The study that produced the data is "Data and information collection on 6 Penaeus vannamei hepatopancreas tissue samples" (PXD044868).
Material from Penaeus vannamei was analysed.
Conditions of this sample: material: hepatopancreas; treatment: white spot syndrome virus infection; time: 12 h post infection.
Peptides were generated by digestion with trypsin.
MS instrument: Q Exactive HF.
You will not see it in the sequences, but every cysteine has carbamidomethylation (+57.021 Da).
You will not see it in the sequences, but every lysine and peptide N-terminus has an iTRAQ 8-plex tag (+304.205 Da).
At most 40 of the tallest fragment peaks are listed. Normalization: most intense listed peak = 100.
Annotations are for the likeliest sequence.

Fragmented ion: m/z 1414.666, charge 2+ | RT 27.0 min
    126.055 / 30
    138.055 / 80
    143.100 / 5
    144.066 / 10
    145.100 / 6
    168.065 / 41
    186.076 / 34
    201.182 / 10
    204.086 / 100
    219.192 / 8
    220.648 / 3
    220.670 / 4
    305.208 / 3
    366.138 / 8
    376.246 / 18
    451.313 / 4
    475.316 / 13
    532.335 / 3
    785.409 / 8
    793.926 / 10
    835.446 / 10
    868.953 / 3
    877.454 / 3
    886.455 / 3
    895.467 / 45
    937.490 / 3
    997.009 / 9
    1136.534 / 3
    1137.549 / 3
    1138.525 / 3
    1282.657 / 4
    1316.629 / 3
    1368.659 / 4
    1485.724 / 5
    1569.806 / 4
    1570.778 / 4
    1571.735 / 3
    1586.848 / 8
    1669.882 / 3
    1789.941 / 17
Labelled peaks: y1 451.313, b1 376.246, b2 475.316, b3 532.335, b8 1136.534, ox HexNAc fragment 138.055, ox HexNAc fragment 144.066, ox HexNAc-2H2O 168.065, ox HexNAc-H2O 186.076, ox HexNAc 204.086, ox HexHexNAc 366.138, Y0^2 793.926, Y1^2 895.467, Y2^2 997.009, Y0 1586.848, intact tag 305.208
Match: AVGCSWGNK plus an N-glycan near 1241 Da; its composition is open (0.90)